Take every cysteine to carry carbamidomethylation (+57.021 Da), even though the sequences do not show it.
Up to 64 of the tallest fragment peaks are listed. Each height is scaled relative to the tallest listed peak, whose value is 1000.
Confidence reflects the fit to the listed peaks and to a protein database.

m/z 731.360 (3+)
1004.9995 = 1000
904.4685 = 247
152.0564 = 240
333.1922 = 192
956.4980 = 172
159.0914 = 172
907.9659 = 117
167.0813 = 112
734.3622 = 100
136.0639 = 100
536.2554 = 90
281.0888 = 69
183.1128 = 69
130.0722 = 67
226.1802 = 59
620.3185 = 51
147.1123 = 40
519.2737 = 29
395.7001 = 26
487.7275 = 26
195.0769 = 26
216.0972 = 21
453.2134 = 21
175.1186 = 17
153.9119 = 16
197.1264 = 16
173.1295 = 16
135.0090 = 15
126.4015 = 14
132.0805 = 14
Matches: {"IS[Phospho]PGQRPGQSSLGLNTWWK": "fairly high, 90%"}
PTMs: phosphorylation on S2 | Monoisotopic mass: 2191.0576 Da | Intensity explained: 40% | Protein: Protein Shroom4 (SHROOM4, Q9ULL8) | Residues: 685-703 | Organism: Homo sapiens | Neutral mass: 2191.058 Da
Interpreted peaks: 147.1123 [y1], 333.1922 [y2], 519.2737 [y3], 620.3185 [y4], 734.3622 [y5], 904.4685 [y7], 907.9659 [y16++], 956.4980 [y17++], 281.0888 [b2], 183.1128 [b2-H3PO4], 159.0914 [imm. W]

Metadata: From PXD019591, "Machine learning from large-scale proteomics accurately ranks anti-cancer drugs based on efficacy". The sample was taken from Homo sapiens. Recorded for this sample: material: cancer cell line. Cleaved with trypsin. Tandem mass spectra were obtained on Q Exactive Plus.